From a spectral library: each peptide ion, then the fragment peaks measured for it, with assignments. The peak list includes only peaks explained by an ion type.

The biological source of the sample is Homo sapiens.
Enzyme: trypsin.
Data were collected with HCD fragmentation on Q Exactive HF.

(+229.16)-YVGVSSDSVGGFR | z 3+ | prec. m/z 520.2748
m/z = 112.087 int = 334 ion = R-NH3 immonium
m/z = 115.051 int = 202 ion = internal GG
m/z = 120.081 int = 3491 ion = F immonium
m/z = 136.076 int = 279 ion = Y immonium
m/z = 147.076 int = 519 ion = internal SS-CO
m/z = 157.061 int = 1188 ion = internal SS-H2O
m/z = 158.093 int = 1316 ion = y_1-NH3+
m/z = 159.113 int = 945 ion = internal VS-CO
m/z = 169.097 int = 176 ion = internal VS-H2O
m/z = 175.071 int = 802 ion = internal SS
m/z = 175.119 int = 2197 ion = y_1+
m/z = 177.102 int = 599 ion = internal GF-CO
m/z = 185.056 int = 198 ion = internal SD-H2O
m/z = 187.108 int = 312 ion = internal VS
m/z = 203.066 int = 870 ion = internal SD
m/z = 205.097 int = 187 ion = internal GF
m/z = 230.170 int = 3467 ion = whole tag
m/z = 262.119 int = 296 ion = internal GGF
m/z = 272.088 int = 1083 ion = internal SSD-H2O
m/z = 290.098 int = 406 ion = internal SSD
m/z = 305.161 int = 826 ion = y_2-NH3+
m/z = 322.187 int = 186 ion = y_2+
m/z = 362.182 int = 521 ion = y_3-NH3+
m/z = 365.239 int = 1586 ion = a_1+
m/z = 379.209 int = 590 ion = y_3+
m/z = 393.234 int = 4243 ion = b_1+
m/z = 419.204 int = 1345 ion = y_4-NH3+
m/z = 436.230 int = 5889 ion = y_4+
m/z = 464.307 int = 950 ion = a_2+
m/z = 492.302 int = 2961 ion = b_2+
m/z = 518.273 int = 221 ion = y_5-NH3+
m/z = 535.299 int = 1454 ion = y_5+
m/z = 549.324 int = 10000 ion = b_3+
m/z = 620.397 int = 1920 ion = a_4+
m/z = 622.331 int = 2578 ion = y_6+
m/z = 648.392 int = 2949 ion = b_4+
m/z = 707.429 int = 201 ion = a_5+
m/z = 717.414 int = 966 ion = b_5-H2O+
m/z = 719.347 int = 230 ion = y_7-H2O+
m/z = 735.424 int = 884 ion = b_5+
m/z = 737.358 int = 925 ion = y_7+
m/z = 804.446 int = 183 ion = b_6-H2O+
m/z = 806.380 int = 182 ion = y_8-H2O+
m/z = 824.390 int = 548 ion = y_8+
m/z = 911.422 int = 444 ion = y_9+
m/z = 937.484 int = 630 ion = b_7+
m/z = 1006.506 int = 389 ion = b_8-H2O+
ID confidence: 99%

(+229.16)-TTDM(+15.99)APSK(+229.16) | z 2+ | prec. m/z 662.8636
m/z = 230.170 int = 8931 ion = whole tag
m/z = 303.223 int = 1248 ion = a_1+
m/z = 331.218 int = 2126 ion = b_1+
m/z = 376.276 int = 2859 ion = y_1+
m/z = 404.270 int = 698 ion = a_2+
m/z = 432.265 int = 789 ion = b_2+
m/z = 463.307 int = 643 ion = y_2+
m/z = 519.298 int = 2947 ion = a_3+
m/z = 542.350 int = 291 ion = y_3-H2O+
m/z = 547.292 int = 7627 ion = b_3+
m/z = 560.360 int = 7754 ion = y_3+
m/z = 630.329 int = 2920 ion = b_4-CH4SO+
m/z = 630.863 int = 10000 ion = prec-CH4SO++
m/z = 631.398 int = 2488 ion = y_4+
m/z = 694.326 int = 439 ion = b_4+
m/z = 701.366 int = 2871 ion = b_5-CH4SO+
m/z = 714.434 int = 3960 ion = y_5-CH4SO+
m/z = 765.365 int = 304 ion = b_5+
m/z = 798.419 int = 317 ion = b_6-CH4SO+
m/z = 829.461 int = 1254 ion = y_6-CH4SO+
m/z = 930.509 int = 1449 ion = y_7-CH4SO+
ID confidence: 99%

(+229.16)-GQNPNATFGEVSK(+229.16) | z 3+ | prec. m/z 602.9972
m/z = 120.081 int = 5097 ion = F immonium
m/z = 187.071 int = 506 ion = internal GE
m/z = 205.097 int = 860 ion = internal FG
m/z = 212.103 int = 2280 ion = internal NP
m/z = 230.170 int = 6179 ion = whole tag
m/z = 283.140 int = 498 ion = internal PNA
m/z = 287.191 int = 808 ion = b_1+
m/z = 334.139 int = 529 ion = internal FGE
m/z = 376.276 int = 3918 ion = y_1+
m/z = 387.255 int = 667 ion = a_2+
m/z = 415.250 int = 2458 ion = b_2+
m/z = 463.307 int = 8272 ion = y_2+
m/z = 501.298 int = 1700 ion = a_3+
m/z = 512.267 int = 434 ion = b_3-NH3+
m/z = 529.293 int = 10000 ion = b_3+
m/z = 562.376 int = 2665 ion = y_3+
m/z = 691.418 int = 812 ion = y_4+
m/z = 712.393 int = 552 ion = a_5+
m/z = 730.430 int = 429 ion = y_5-H2O+
m/z = 740.388 int = 2383 ion = b_5+
m/z = 748.440 int = 3241 ion = y_5+
m/z = 783.432 int = 893 ion = a_6+
m/z = 811.425 int = 1400 ion = b_6+
m/z = 894.462 int = 1553 ion = b_7-H2O+
m/z = 895.512 int = 880 ion = y_6+
m/z = 912.474 int = 784 ion = b_7+
ID confidence: 99%